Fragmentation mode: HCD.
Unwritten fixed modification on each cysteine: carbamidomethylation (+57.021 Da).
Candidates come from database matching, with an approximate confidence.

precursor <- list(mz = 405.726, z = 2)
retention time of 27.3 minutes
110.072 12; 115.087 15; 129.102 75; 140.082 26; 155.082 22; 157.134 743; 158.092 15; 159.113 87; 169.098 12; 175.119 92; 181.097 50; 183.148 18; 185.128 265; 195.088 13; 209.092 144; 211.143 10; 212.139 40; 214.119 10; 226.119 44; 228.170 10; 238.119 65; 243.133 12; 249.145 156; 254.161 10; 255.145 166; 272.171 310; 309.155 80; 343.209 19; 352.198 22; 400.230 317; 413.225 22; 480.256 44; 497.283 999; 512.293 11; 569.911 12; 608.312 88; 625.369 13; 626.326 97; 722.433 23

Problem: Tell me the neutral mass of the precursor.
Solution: 809.437 Da, where the mass equals 2 times (m/z − 1.00728).

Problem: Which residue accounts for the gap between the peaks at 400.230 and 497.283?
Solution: The match is proline (P): gap 97.053, residue mass 97.053.

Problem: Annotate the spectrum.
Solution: int(PG) = 155.082, a2 = 157.134, y1-17 = 158.092, int(AP) = 169.098, y1 = 175.119, b2 = 185.128, int(PGA) = 226.119, int(IE) = 243.133, y5^2 = 249.145, y2-18 = 254.161, y2-17 = 255.145, y2 = 272.171, y3 = 343.209, y4 = 400.230, y5-17 = 480.256, y5 = 497.283, y6-18 = 608.312, y6 = 626.326

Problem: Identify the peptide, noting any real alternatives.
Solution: AIEPGAPR
Estimated probability: 99%
Other possibilities: none

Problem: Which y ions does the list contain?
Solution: y1, y2, y3, y4, y5 and y6.